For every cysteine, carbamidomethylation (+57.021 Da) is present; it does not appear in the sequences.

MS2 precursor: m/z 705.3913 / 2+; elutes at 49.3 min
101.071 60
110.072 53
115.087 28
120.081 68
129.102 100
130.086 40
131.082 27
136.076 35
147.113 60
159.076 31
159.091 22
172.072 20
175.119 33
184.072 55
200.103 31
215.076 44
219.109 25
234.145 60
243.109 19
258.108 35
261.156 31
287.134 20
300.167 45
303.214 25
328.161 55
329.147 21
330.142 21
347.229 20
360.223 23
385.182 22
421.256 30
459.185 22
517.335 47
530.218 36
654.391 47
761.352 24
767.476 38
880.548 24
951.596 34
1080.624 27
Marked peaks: 101.071 (imm. Q), 110.072 (imm. H), 129.102 (y1-H2O), 130.086 (y1-NH3), 147.113 (y1), 184.072 (b2-H2O), 234.145 (y2), 329.147 (internal-AQE), 330.142 (b3), 347.229 (y3), 421.256 (internal-LLHG), 459.185 (b4), 517.335 (y5), 530.218 (b5), 654.391 (y6), 767.476 (y7), 951.596 (y9)
Likeliest peptide: (carb)-SAQEALLHGLLSK - 99%
Mass error: +0.4 ppm
Cleavages seen: 9 of 12
From protein: Enoyl-CoA hydratase domain-containing protein 3, mitochondrial (ECHDC3, Q96DC8)
Species: Homo sapiens
Precursor neutral mass: 1408.768 Da

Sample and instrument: The material is from Homo sapiens. Recorded for this sample: material: lung tissue; clinical group: lung squamous cell carcinoma tumor; method: label-free LC-MS/MS, Q Exactive, basic reversed-phase fractionation; fraction: bRPLC fraction 06. The peptide ions were fragmented by HCD.